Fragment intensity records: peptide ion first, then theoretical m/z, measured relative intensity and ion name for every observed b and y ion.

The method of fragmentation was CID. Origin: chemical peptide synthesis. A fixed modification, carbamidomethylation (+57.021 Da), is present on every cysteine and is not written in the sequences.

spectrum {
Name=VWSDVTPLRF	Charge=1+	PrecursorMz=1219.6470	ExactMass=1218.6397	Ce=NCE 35
488.214(1)[b4]  532.324(11)[y4]  633.372(6)[y5]  688.330(21)[b6]  732.440(100)[y6]  785.383(1)[b7]  847.467(7)[y7]  934.499(2)[y8]  1054.568(31)[b9]  1120.579(2)[y9]
}

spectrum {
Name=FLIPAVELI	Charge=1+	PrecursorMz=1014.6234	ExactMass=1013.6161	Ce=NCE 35
374.229(1)[y3]  473.297(2)[y4]  542.334(3)[b5]  544.334(3)[y5]  641.402(100)[b6]  754.471(11)[y7]  770.445(55)[b7]  883.529(67)[b8]
}

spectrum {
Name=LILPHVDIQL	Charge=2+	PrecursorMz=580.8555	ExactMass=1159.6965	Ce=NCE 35
227.175(26)[b2]  260.160(5)[y2]  337.223(8)[b6^2]  340.259(10)[b3]  373.245(3)[y3]  411.229(4)[y7^2]  437.312(3)[b4]  451.279(3)[b8^2]  467.771(22)[y8^2]  488.271(6)[y4]
515.308(100)[b9^2]  524.313(15)[y9^2]  673.440(8)[b6]  788.466(5)[b7]  821.452(36)[y7]  901.551(21)[b8]  934.536(39)[y8]  1029.609(14)[b9]
}

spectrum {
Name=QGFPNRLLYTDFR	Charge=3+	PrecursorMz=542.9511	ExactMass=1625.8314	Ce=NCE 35
175.119(1)[y1]  269.635(2)[y4^2]  322.187(100)[y2]  333.156(9)[b3]  351.166(9)[y5^2]  407.708(2)[y6^2]  437.214(5)[y3]  463.764(6)[b8^2]  464.250(3)[y7^2]  538.262(5)[y4]
595.819(1)[b10^2]  599.322(3)[y9^2]  647.849(25)[y10^2]  653.333(19)[b11^2]  700.353(1)[b6]  701.325(34)[y5]  721.383(14)[y11^2]  749.894(6)[y12^2]  814.409(5)[y6]  926.521(1)[b8]
927.493(1)[y7]
}

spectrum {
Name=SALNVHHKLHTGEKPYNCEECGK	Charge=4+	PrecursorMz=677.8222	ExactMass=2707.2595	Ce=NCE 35
253.801(4)[b7^3]  272.160(5)[b3]  334.194(1)[b9^3]  364.165(27)[y3]  386.203(13)[b4]  391.644(6)[y6^2]  432.570(1)[b12^3]  444.246(7)[b8^2]  471.864(2)[y11^3]  475.585(6)[b13^3]
485.272(12)[b5]  490.871(4)[y12^3]  493.208(17)[y4]  500.788(10)[b9^2]  518.283(6)[b14^3]  530.197(4)[y8^2]  550.634(9)[b15^3]  569.317(39)[b10^2]  570.240(48)[y14^3]  578.724(35)[y9^2]
604.988(27)[b16^3]  607.935(20)[y15^3]  619.841(24)[b11^2]  622.331(26)[b6]  642.771(18)[y10^2]  643.003(12)[b17^3]  648.352(9)[b12^2]  650.633(56)[y16^3]  696.346(59)[b18^3]  707.292(5)[y11^2]
712.873(9)[b13^2]  735.803(41)[y12^2]  739.360(13)[b19^3]  742.006(100)[y18^3]  759.390(16)[b7]  775.028(49)[y19^3]  776.921(24)[b14^2]  782.281(41)[y6]  786.327(82)[y13^2]  813.043(73)[y20^3]
825.447(4)[b15^2]  835.718(6)[b21^3]  850.737(60)[y21^3]  854.856(51)[y14^2]  887.485(11)[b8]  896.324(22)[y7]  906.979(5)[b16^2]  911.398(23)[y15^2]  975.446(12)[y16^2]  1000.569(11)[b9]
1043.975(5)[y17^2]  1059.387(5)[y8]  1108.537(2)[b19^2]  1137.628(1)[b10]  1156.440(22)[y9]
}

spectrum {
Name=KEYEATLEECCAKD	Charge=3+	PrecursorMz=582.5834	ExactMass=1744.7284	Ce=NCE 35
262.140(7)[y2]  333.177(2)[y3]  361.671(1)[b6^2]  391.644(3)[y6^2]  418.213(5)[b7^2]  456.165(6)[y7^2]  482.735(10)[b8^2]  493.208(4)[y4]  512.707(4)[y8^2]  547.256(18)[b9^2]
550.251(10)[b4]  563.231(3)[y9^2]  598.750(1)[y10^2]  621.288(2)[b5]  627.271(5)[b10^2]  653.238(6)[y5]  707.287(5)[b11^2]  722.336(6)[b6]  742.805(31)[b12^2]  744.803(2)[y12^2]
782.281(5)[y6]  806.853(100)[b13^2]  809.324(2)[y13^2]  835.420(6)[b7]  911.323(4)[y7]  964.462(3)[b8]
}